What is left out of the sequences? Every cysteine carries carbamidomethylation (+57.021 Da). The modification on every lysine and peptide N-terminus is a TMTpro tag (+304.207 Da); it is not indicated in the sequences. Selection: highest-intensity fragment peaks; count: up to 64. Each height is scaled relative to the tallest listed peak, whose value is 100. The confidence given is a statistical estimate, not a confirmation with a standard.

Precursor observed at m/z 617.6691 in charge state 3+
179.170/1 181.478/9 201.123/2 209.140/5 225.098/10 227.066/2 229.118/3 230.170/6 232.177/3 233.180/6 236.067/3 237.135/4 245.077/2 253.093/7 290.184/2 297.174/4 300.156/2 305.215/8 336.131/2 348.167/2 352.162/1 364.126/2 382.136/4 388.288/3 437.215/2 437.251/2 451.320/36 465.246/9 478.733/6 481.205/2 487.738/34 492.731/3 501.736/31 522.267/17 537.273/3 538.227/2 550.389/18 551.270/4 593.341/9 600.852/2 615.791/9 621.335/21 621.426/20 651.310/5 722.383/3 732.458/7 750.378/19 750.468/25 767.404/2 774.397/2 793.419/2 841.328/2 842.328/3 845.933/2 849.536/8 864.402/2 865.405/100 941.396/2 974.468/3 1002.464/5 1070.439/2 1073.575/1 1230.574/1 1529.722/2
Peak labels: 451.320 y1; 550.389 y2; 621.426 y3; 750.468 y4; 849.536 y5; 465.246 b1; 522.267 b2; 621.335 b3; 750.378 b4; 865.405 b5; 1002.464 b6; 501.736 b6++; 551.270 b7++; 1230.574 b8; 615.791 b8++; 651.310 b9++; 732.458 y4-H2O; 492.731 b6-H2O++; 437.251 a1; 593.341 a3; 722.383 a4; 974.468 a6; 201.123 internal-VE-CO; 209.140 internal-HV-CO; 225.098 internal-DH-CO; 227.066 internal-ED-H2O; 229.118 internal-VE; 237.135 internal-HV; 245.077 internal-ED; 253.093 internal-DH; 300.156 internal-VEA; 352.162 internal-DHV; 364.126 internal-EDH-H2O; 382.136 internal-EDH; 437.215 internal-HVEA; 481.205 internal-VEDH; 305.215 whole tag
Candidate peptides:
#1 CGVEDHVEAVK (99%)
Modifications: only the fixed ones | Chemical formula: C67[13C]14H133N17[15N]4O25S | Monoisotopic mass: 1849.9853 Da | Error: +0.1 ppm | Share of listed intensity explained: 79% | Cleavages seen: 10 of 10 | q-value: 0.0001 | Neutral mass: 1849.985 Da | Residues whose order the peaks leave open: none

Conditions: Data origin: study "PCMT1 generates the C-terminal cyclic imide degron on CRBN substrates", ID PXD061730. The study's record names Homo sapiens and Mus musculus. The protein sample was treated with trypsin for digestion. Instrument: Orbitrap Eclipse, HCD.